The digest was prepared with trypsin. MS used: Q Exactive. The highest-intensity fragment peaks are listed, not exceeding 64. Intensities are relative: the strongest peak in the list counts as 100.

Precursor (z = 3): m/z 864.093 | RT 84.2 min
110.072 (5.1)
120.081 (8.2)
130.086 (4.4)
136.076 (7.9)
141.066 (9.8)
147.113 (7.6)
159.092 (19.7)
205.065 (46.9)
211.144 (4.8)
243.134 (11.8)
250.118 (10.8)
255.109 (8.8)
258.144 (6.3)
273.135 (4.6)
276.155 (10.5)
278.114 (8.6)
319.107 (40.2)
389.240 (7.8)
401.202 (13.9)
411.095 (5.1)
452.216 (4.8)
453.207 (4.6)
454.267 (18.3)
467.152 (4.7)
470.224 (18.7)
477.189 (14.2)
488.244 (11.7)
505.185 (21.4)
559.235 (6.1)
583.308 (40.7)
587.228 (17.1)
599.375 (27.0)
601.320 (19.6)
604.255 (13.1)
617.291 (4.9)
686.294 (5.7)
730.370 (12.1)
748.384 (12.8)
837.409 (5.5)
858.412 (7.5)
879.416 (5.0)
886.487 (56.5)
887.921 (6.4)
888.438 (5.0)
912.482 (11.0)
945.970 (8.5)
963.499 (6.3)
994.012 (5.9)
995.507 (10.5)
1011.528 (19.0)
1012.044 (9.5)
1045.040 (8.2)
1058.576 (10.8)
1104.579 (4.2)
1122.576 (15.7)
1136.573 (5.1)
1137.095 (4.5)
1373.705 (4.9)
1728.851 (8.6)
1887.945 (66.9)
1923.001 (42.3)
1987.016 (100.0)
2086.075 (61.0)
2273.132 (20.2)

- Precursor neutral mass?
  2589.257 Da, calculated as (m/z − 1.00728) × 3.

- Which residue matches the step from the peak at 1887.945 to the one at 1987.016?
  The separation is 99.071, consistent with valine (V) at residue mass 99.068.

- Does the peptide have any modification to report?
  Yes, this peptide carries oxidation on M1, carbamidomethylation on C10 and oxidation on M17.

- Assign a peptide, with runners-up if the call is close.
  M(ox)GNWVVLQNC(cam)HLAASFM(ox)PLLEK [99%]

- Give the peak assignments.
  110.072 = imm H, 120.081 = imm F, 130.086 = y1-NH3, 141.066 = b2-CH4SO, 147.113 = y1, 159.092 = imm W, 205.065 = b2, 211.144 = int(PL), 243.134 = int(LE), 255.109 = b3-CH4SO, 258.144 = y2-H2O, 276.155 = y2, 319.107 = b3, 389.240 = y3, 477.189 = a4, 505.185 = b4, 587.228 = b5-NH3, 599.375 = y5, 604.255 = b5, 686.294 = b6-NH3, 858.412 = precursor-NH3³⁺, 879.416 = y15-NH3²⁺, 887.921 = y15²⁺, 963.499 = y8-NH3, 994.012 = y17²⁺, 1104.579 = y10-H2O, 1122.576 = y10, 1136.573 = y19²⁺, 1887.945 = y16, 1987.016 = y17, 2086.075 = y18